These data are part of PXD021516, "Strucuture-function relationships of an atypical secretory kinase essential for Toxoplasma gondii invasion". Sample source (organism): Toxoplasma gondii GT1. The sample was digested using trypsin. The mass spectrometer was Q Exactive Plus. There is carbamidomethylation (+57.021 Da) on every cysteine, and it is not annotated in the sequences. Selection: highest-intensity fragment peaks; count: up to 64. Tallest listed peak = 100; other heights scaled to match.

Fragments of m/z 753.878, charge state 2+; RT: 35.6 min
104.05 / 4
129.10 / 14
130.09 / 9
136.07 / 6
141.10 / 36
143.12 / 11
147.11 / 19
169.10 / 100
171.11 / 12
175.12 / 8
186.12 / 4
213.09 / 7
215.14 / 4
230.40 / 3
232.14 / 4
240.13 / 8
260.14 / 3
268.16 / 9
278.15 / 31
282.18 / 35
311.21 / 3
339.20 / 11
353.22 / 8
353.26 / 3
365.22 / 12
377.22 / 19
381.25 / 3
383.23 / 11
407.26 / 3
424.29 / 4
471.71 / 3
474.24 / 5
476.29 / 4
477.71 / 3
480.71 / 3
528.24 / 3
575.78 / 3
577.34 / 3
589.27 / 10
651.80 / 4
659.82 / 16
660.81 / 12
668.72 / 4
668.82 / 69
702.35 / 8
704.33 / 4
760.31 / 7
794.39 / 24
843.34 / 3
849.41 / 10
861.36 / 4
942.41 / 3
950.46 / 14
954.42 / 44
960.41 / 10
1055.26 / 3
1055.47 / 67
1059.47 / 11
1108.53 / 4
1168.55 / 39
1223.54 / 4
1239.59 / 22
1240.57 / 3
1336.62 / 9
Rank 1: VAPALTCGCTVVMK
Confidence: 99%
Molecular formula: C63H111N17O19S3
Monoisotopic mass: 1505.7404 Da
Bonds covered: 12 of 13
Observed mass: 1505.741 Da
Annotation:
ion	m/z
imm. M	104.05
y1-H2O	129.10
y1-NH3	130.09
int. AP-CO	141.10
a2	143.12
y1	147.11
int. AP	169.10
b2	171.11
int. LT	215.14
int. APA	240.13
y2-H2O	260.14
b3	268.16
y2	278.15
int. PAL	282.18
a4	311.21
b4	339.20
int. APAL	353.22
y3	377.22
int. PALT	383.23
y4	476.29
y8²⁺	477.71
y9²⁺	528.24
y10-H2O²⁺	575.78
y5	577.34
y12-H2O²⁺	659.82
y12²⁺	668.82
y13²⁺	704.33
y7	794.39
y8	954.42
y9	1055.47
y10	1168.55
y11	1239.59
y12	1336.62
Apparently also in the isolation window: VSPDGTTFLDANNR (2+, m/z 753.86): y1 175.12, y4 474.24, y5 589.27, y6 702.35, y8 950.46, y10 1108.53